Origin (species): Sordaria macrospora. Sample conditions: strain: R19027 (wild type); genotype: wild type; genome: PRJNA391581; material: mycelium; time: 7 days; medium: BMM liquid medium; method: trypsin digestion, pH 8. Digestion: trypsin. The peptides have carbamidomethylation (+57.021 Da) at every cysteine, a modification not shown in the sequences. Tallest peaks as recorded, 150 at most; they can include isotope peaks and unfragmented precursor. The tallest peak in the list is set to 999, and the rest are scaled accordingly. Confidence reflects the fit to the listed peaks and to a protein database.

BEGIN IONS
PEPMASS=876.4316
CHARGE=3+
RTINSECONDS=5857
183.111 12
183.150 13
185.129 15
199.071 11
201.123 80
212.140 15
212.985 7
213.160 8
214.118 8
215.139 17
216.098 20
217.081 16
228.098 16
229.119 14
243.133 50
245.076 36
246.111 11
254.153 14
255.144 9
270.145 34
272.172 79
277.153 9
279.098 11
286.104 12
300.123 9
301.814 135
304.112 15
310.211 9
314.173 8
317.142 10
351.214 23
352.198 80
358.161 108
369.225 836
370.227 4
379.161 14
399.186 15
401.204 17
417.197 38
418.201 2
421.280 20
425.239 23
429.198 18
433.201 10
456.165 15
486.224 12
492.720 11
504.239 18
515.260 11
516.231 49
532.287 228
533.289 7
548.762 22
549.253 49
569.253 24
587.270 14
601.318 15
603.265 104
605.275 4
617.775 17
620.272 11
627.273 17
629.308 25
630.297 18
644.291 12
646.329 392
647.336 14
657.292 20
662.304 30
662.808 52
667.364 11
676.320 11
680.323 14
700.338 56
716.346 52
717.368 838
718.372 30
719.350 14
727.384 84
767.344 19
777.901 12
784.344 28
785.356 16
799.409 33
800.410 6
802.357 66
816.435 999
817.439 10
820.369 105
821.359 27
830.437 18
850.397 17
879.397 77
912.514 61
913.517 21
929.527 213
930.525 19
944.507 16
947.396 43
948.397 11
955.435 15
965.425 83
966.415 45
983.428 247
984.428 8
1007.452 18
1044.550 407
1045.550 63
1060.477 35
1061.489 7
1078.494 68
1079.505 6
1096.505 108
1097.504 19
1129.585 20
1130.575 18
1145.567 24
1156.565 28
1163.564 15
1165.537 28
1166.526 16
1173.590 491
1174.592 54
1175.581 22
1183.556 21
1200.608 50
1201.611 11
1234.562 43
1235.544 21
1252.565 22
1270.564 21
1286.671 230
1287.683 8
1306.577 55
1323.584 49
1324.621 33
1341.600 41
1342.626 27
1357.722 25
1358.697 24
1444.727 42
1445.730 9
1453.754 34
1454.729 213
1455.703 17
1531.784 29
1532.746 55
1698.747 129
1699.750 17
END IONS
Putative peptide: LSSESTSQYLSSALEDIVANYPPR (99%)
Modifications: none | Molecular formula: C114H179N29O42 | Calculated monoisotopic mass: 2626.2762 Da | Precursor error: -1.2 ppm | Cleavages seen: 19 of 23 | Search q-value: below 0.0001 | Protein match: Uncharacterized protein (SMACR_08024, A0A8S8ZP61) | Organism: Sordaria macrospora | Observed mass: 2626.273 Da | Order not shown by the fragments: L1-S2, S3-E4, S7-Q8, P23-R24
What each peak is: b2-H2O (183.111); internal-AL (185.129); internal-SE-H2O (199.071); b2 (201.123); internal-IV (213.160); internal-LE-CO (215.139); internal-SQ (216.098); internal-SE (217.081); internal-DI (229.119); internal-LE (243.133); internal-ED (245.076); y2-NH3 (255.144); b3-H2O (270.145); y2 (272.172); internal-YL (277.153); internal-SSE-H2O (286.104); internal-SSE (304.112); internal-ALE (314.173); y3-H2O (351.214); y3-NH3 (352.198); internal-LED (358.161); y3 (369.225); y3 iso1 (370.227); internal-SQY (379.161); b4-H2O (399.186); internal-SALE (401.204); b4 (417.197); b4 iso1 (418.201); internal-ALED (429.198); b5-H2O (486.224); b5 (504.239); y4-NH3 (515.260); y4 (532.287); y4 iso1 (533.289); b6-H2O (587.270); b6 (605.275); y5-NH3 (629.308); y5 (646.329); y5 iso1 (647.336); y6-NH3 (700.338); y6 (717.368); y6 iso1 (718.372); y7-NH3 (799.409); y7-NH3 iso1 (800.410); b8-H2O (802.357); y7 (816.435); y7 iso1 (817.439); b8 (820.369); y8 (929.527); y8 iso1 (930.525); a9 (955.435); b9-H2O (965.425); b9-NH3 (966.415); b9 (983.428); b9 iso1 (984.428); y9 (1044.550); y9 iso1 (1045.550); b10-H2O (1078.494); b10-H2O iso1 (1079.505); b10 (1096.505); b10 iso1 (1097.504); y10-NH3 (1156.565); b11-H2O (1165.537); b11-NH3 (1166.526); y10 (1173.590); y10 iso1 (1174.592); b11 (1183.556); b12-H2O (1252.565); b12 (1270.564); y11 (1286.671); y11 iso1 (1287.683); b13-H2O (1323.584); b13 (1341.600); y12 (1357.722); y13 (1444.727); y13 iso1 (1445.730); b14 (1454.729); y14 (1531.784); b16 (1698.747); b16 iso1 (1699.750)